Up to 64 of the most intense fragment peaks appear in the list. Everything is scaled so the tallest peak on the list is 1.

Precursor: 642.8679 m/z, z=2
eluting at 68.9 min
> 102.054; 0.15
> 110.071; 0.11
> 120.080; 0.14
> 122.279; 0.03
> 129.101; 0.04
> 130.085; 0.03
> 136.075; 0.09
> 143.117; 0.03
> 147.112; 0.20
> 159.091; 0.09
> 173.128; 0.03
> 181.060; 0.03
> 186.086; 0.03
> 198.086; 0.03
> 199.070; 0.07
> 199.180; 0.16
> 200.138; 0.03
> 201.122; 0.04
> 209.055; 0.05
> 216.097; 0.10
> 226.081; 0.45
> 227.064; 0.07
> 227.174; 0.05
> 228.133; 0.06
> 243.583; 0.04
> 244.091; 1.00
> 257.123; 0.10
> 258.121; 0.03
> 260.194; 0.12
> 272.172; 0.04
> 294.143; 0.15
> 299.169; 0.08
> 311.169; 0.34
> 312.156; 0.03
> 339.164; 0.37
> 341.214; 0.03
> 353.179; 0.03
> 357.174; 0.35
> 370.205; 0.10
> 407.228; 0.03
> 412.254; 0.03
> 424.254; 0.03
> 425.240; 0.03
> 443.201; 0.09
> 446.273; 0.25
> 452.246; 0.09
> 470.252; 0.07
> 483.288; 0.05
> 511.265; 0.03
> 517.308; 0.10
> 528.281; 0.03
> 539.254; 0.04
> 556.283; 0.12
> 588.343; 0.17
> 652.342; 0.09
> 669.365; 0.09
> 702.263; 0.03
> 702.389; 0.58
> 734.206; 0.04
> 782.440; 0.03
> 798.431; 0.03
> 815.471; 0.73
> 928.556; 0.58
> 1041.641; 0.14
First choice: ENILLNAAWLK - 0.99
Modifications: none; Theoretical neutral mass: 1283.7238 Da; Precursor error: -2.0 ppm; Intensity explained: 76%; Backbone bonds with an ion: 9 of 10; Source protein: Puromycin-sensitive aminopeptidase (NPEPPS, P55786); Species: Homo sapiens; Neutral mass: 1283.721 Da
Fragment assignments: a1 (102.054), y1-H2O (129.101), y1-NH3 (130.085), y1 (147.112), imm(W) (159.091), internal NA (186.086), internal IL-CO (199.180), internal NI-CO (200.138), a2 (216.097), b2-H2O (226.081), b2-NH3 (227.064), internal IL (227.174), internal NI (228.133), b2 (244.091), internal NAA (257.123), internal AW (258.121), y2 (260.194), internal LNA (299.169), b3-H2O (339.164), internal NIL (341.214), b3 (357.174), internal LNAA (370.205), internal LLNA (412.254), internal NAAW (443.201), y3 (446.273), b4-H2O (452.246), y4 (517.308), y5 (588.343), y6 (702.389), y7 (815.471), y8 (928.556), y9 (1041.641)

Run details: The biological material was derived from Homo sapiens. The sample: strain: HCA2-hTert; material: primary fibroblasts; genotype: wild type; treatment: heavy SILAC labeling (13C6 Arg, 13C6 Lys); time: 4 days of labeling; medium: SILAC MEM with 15% dialyzed FBS; setting: confluent quiescent culture; fraction: 7. The data were collected using HCD fragmentation.